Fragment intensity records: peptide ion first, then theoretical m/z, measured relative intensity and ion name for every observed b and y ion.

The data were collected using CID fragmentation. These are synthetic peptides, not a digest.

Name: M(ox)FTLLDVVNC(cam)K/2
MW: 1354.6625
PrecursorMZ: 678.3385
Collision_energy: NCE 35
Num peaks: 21
295.111 39 b2
307.143 11 y2
396.159 25 b3
421.186 61 y3
480.763 4 y8++
509.243 14 b4
520.255 44 y4
531.287 4 y9++
604.821 5 y10++
619.323 33 y5
622.327 50 b5
734.350 95 y6
737.354 18 b6
836.422 23 b7
847.434 100 y7
935.491 42 b8
960.518 60 y8
1049.534 7 b9
1061.566 71 y9
1208.634 4 y10
1209.564 8 b10

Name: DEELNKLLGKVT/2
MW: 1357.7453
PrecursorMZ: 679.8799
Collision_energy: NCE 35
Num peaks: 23
219.134 2 y2
245.077 7 b2
347.229 2 y3
374.119 14 b3
404.250 10 y4
487.203 5 b4
493.324 4 y9++
517.334 6 y5
557.845 14 y10++
570.817 6 b10++
601.246 3 b5
620.351 100 b11++
622.366 24 y11++
630.419 6 y6
729.341 3 b6
758.513 4 y7
842.425 11 b7
872.556 10 y8
955.509 26 b8
985.640 5 y9
1012.531 10 b9
1114.683 2 y10
1140.626 12 b10

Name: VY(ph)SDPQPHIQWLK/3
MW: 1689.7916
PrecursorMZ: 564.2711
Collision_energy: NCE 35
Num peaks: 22
260.197 1 y2
343.105 16 b2
344.213 2 y5++
412.742 3 y6++
430.137 3 b3
446.276 2 y3
461.269 16 y7++
502.697 5 b8++
525.298 4 y8++
545.164 100 b4
574.335 86 y4
623.269 2 b10++
631.338 2 y10++
642.217 1 b5
674.854 8 y11++
687.419 5 y5
716.308 4 b11++
770.276 4 b6
772.850 4 b12++
796.369 10 y12++
824.478 2 y6
921.531 49 y7

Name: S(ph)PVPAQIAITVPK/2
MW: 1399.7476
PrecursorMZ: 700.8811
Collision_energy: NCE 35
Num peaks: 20
244.166 10 y2
265.058 3 b2
343.234 3 y3
364.127 45 b3
444.282 7 y4
519.321 27 y10++
532.217 1 b5
557.366 3 y5
568.856 24 y11++
617.382 2 y12++
628.403 6 y6
660.275 3 b6
741.487 5 y7
773.359 2 b7
869.545 2 y8
940.583 1 y9
957.481 3 b9
1037.635 100 y10
1058.528 2 b10
1157.597 7 b11

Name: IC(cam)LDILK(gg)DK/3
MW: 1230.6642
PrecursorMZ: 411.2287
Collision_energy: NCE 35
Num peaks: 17
147.113 3 y1
252.642 4 y3++
262.140 23 y2
274.122 6 b2
309.184 19 y4++
365.727 13 y5++
387.206 3 b3
479.782 16 y7++
485.773 7 b7++
502.233 24 b4
504.278 100 y3
543.287 5 b8++
559.797 42 y8++
615.317 66 b5
617.362 19 y4
728.401 7 b6
730.446 1 y5